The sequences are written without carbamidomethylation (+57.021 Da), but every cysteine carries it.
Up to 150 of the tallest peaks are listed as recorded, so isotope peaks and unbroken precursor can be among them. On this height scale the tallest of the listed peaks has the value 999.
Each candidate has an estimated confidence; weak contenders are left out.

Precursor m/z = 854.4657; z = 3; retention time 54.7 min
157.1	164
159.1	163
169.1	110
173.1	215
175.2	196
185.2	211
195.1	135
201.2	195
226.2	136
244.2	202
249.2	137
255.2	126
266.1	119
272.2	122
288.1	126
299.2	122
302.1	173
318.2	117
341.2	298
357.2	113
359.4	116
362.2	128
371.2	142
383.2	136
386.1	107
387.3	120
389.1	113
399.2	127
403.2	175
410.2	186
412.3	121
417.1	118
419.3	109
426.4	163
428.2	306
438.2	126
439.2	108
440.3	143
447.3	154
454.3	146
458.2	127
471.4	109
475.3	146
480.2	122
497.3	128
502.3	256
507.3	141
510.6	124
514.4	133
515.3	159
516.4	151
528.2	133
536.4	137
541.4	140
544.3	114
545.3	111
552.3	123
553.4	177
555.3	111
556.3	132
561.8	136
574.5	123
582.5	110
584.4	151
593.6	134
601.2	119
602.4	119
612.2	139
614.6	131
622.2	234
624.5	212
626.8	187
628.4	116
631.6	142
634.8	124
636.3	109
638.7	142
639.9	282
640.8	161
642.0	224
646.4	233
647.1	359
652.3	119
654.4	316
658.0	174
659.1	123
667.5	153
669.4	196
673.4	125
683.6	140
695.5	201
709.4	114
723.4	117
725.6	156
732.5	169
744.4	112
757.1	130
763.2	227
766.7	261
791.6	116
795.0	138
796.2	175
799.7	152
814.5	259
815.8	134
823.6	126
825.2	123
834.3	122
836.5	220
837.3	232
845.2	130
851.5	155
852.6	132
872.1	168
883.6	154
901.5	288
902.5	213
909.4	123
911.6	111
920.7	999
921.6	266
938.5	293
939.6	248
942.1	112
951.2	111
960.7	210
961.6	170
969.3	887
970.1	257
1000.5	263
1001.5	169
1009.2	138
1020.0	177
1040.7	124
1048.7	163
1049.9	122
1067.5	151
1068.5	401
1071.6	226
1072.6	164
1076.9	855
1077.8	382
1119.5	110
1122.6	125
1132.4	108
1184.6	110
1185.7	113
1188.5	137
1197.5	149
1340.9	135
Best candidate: TAAPKEAPATPSVGVIAVSGEISPSPK, probability 0.99
Modifications: none
Calculated monoisotopic mass: 2560.3748 Da
Bond coverage: 14 of 26
Source protein: Nascent polypeptide-associated complex subunit alpha, muscle-specific form (Naca, P70670)
Residues: 1184-1210
Protein's organism: Mus musculus
Observed mass: 2560.375 Da
Order not fixed by the main ion series: T1-A2, A3-P4, K5-A7, P8-T10, P11-S12, V13-G14, G20-E21, P24-K27
Annotation:
mz,ion
173.1,b2
226.2,b3-H2O or y2-H2O
244.2,y2 or b3
341.2,b4
428.2,y4
497.3,y5-H2O
515.3,y5
628.4,y6
639.9,b14++
652.3,b7-NH3
669.4,b7
814.5,y8
901.5,y9
902.5,y9 13C
938.5,b10
1000.5,y10
1001.5,y10 13C
1067.5,b23++
1071.6,y11
1072.6,y11 13C
1122.6,b12
1184.6,y12

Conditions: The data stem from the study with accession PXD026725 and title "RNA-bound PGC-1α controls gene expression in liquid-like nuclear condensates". Source species: Mus musculus. Digestion protease: trypsin. Fragments were measured at unit resolution, so match them within 0.5 m/z.